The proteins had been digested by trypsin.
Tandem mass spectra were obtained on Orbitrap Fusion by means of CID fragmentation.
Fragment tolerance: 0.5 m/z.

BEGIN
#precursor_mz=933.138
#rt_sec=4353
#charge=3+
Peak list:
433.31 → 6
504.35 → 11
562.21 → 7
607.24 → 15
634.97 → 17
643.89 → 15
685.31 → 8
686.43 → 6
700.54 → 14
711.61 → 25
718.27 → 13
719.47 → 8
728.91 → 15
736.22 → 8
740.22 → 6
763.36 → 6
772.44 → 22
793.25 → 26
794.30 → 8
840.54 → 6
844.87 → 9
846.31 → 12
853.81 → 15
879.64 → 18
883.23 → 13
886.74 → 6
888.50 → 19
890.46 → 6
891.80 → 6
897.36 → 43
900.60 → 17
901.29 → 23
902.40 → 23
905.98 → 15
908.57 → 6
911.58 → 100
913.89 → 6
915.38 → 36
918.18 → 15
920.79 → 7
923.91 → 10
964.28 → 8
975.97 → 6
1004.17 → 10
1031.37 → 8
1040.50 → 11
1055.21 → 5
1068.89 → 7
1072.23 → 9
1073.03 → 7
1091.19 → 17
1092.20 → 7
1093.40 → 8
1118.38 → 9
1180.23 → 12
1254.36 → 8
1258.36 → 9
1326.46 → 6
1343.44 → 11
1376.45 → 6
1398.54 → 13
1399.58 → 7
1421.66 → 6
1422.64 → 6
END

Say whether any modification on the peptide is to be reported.
Yes, a TMT 6/10/11-plex tag on the N-terminus, carbamidomethylation on C6 and carbamidomethylation on C22.

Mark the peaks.
897.36: b15++; 915.38: y8-H2O+; 772.44: b13++; 888.50: b15-H2O++; 728.91: b12++; 853.81: b14++; 643.89: b10++; 700.54: b11++; 1398.54: y13+; 718.27: y6+; 846.31: y7+; 1040.50: b18++; 1004.17: y9+; 923.91: b16-H2O++; 1118.38: b20++; 844.87: b14-H2O++; 1093.40: y21++; 1254.36: y11+; 562.21: y4+; 1068.89: b19++; 740.22: b4+; 763.36: b13-H2O++; 913.89: y18++

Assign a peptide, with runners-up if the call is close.
1) [TMT6plex]-RILQAC[Carbamidomethyl]GGNSLGSYSASQGVNC[Carbamidomethyl]IR (prob. 99%)

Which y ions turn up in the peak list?
y4, y6, y7, y9, y11, y13, y18 and y21.

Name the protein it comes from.
Alanine aminotransferase 2 (GPT2, Q8TD30), residues 137 to 160.

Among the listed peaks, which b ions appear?
b4, b10, b11, b12, b13, b14, b15, b18, b19 and b20.

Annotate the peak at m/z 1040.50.
For m/z 1040.50, the assignment is b18++: the first 18 residues (RILQACGGNSLGSYSASQ), charge 2+.